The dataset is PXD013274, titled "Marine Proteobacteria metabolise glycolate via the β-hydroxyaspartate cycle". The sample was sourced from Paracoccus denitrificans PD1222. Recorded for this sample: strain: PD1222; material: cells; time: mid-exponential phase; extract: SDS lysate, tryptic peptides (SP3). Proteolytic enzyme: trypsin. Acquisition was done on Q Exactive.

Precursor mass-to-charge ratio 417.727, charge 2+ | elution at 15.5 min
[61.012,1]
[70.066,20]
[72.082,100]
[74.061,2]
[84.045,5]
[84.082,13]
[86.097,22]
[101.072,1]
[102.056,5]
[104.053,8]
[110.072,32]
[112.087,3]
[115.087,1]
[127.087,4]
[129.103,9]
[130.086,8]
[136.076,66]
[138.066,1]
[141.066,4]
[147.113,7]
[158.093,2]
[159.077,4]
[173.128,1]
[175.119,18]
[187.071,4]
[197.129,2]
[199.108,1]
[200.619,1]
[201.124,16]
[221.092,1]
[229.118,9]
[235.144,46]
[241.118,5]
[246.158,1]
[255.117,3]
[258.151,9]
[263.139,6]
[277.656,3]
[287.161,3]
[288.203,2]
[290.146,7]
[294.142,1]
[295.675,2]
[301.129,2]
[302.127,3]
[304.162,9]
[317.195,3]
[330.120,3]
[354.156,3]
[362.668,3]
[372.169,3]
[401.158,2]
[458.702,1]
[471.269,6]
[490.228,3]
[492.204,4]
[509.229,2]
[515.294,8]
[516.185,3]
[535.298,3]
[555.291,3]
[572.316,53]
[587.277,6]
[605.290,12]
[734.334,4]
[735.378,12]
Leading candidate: VYGPTAAR - near certain, 99%
Modified residues: none
Intensity explained: 59%
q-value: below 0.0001
Organism: Paracoccus denitrificans
Observed mass: 833.439 Da
Peak labels:
70.066  immonium P
72.082  immonium V
74.061  immonium T
112.087  immonium R-NH3
136.076  immonium Y
158.093  y1-NH3
175.119  y1
199.108  internal PT
200.619  y4-H2O++
221.092  internal YG
235.144  a2
246.158  y2
258.151  y5++
263.139  b2
277.656  y6-H2O++
317.195  y3
515.294  y5
555.291  y6-NH3
572.316  y6
735.378  y7